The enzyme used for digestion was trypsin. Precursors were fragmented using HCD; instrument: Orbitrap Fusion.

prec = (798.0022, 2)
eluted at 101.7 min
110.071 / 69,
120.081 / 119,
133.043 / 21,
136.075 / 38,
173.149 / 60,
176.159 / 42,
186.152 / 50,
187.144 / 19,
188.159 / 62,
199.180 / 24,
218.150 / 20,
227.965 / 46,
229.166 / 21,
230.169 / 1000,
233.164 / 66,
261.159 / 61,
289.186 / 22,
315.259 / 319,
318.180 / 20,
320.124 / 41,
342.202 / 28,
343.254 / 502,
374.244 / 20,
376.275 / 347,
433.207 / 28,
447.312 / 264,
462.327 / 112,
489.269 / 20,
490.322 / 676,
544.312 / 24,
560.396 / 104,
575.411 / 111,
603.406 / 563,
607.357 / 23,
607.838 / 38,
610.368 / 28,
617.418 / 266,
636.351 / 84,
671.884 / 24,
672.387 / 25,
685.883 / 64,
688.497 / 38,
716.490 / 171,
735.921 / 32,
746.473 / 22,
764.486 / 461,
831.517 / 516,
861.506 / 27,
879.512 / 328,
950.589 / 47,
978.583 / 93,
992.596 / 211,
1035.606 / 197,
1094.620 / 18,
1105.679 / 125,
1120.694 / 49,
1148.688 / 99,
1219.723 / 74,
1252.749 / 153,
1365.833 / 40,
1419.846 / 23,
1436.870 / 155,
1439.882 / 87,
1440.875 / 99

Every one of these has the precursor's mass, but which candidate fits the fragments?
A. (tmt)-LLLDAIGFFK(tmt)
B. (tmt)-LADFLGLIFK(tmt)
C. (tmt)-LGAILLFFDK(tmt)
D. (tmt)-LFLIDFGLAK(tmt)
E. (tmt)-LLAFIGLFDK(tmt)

D, namely (tmt)-LFLIDFGLAK(tmt).

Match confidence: very strong, 99%
Assigned peaks: 376.275 y1, 447.312 y2, 560.396 y3, 617.418 y4, 764.486 y5, 879.512 y6, 992.596 y7, 1105.679 y8, 1252.749 y9, 343.254 b1, 490.322 b2, 603.406 b3, 716.490 b4, 831.517 b5, 978.583 b6, 1035.606 b7, 1148.688 b8, 1219.723 b9, 861.506 y6-H2O, 315.259 a1, 462.327 a2, 575.411 a3, 688.497 a4, 950.589 a6, 1120.694 a8, 233.164 internal-FL-CO, 261.159 internal-FL, 318.180 internal-FGL, 320.124 internal-DFG, 342.202 internal-LID, 374.244 internal-FLI, 433.207 internal-IDFG, 489.269 internal-FLID, 120.081 immonium F, 230.169 whole tag